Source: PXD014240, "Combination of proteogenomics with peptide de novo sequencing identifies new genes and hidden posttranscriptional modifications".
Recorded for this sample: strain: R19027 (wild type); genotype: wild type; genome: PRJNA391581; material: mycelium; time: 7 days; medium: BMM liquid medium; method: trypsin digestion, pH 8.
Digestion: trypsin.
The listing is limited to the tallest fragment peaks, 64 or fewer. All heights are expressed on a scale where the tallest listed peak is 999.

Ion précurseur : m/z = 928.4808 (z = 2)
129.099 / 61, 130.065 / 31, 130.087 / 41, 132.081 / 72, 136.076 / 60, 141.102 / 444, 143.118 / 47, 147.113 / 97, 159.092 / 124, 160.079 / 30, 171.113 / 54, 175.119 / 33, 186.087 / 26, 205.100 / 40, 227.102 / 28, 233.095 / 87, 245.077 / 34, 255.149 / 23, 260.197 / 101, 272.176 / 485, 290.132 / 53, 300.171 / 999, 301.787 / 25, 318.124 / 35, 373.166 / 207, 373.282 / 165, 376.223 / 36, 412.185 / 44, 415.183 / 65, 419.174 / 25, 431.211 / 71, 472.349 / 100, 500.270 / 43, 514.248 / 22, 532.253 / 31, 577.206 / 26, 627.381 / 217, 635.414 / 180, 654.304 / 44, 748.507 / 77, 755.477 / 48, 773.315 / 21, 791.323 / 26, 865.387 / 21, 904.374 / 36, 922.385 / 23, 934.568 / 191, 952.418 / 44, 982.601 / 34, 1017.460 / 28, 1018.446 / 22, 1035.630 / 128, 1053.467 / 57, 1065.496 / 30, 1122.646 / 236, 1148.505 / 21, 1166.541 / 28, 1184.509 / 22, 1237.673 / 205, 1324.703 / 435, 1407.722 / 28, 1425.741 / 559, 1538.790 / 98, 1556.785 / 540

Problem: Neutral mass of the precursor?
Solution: With 1.00728 as the proton mass, (m/z − 1.00728) × 2 = 1854.947 Da.

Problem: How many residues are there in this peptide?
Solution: Peptide length = 16 residues.

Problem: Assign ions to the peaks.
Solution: [(147.11, "y1 +K"), (260.20, "y2 +L"), (373.28, "y3 +L"), (472.35, "y4 +V"), (635.41, "y5 +Y"), (748.51, "y6 +I"), (934.57, "y8 +GE"), (1122.65, "y10 +ST"), (1237.67, "y11 +D"), (1324.70, "y12 +S"), (1425.74, "y13 +T"), (1556.79, "y14 +M"), (300.17, "b2 +LW"), (431.21, "b3 +M"), (532.25, "b4 +T"), (922.39, "b8"), (130.09, "y1-NH3"), (1407.72, "y13-H2O"), (1538.79, "y14-H2O"), (514.25, "b4-H2O"), (904.37, "b8-H2O"), (272.18, "a2"), (205.10, "int MT-CO"), (233.10, "int MT"), (376.22, "int IYV"), (419.17, "int WMT"), (136.08, "Y immonium"), (159.09, "W immonium")]

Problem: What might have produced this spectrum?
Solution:
1) LWMTSDSTGEIYVLLK | secure, 99%
Looks chimeric with: GLEDIPEGQIESNYDETVDSFDEM(+15.99)NLKPELLR, 4+, precursor 928.68. Ions: b2 171.11, y1 175.12, b4 415.18, y5 627.38, y6 755.48, y8 982.60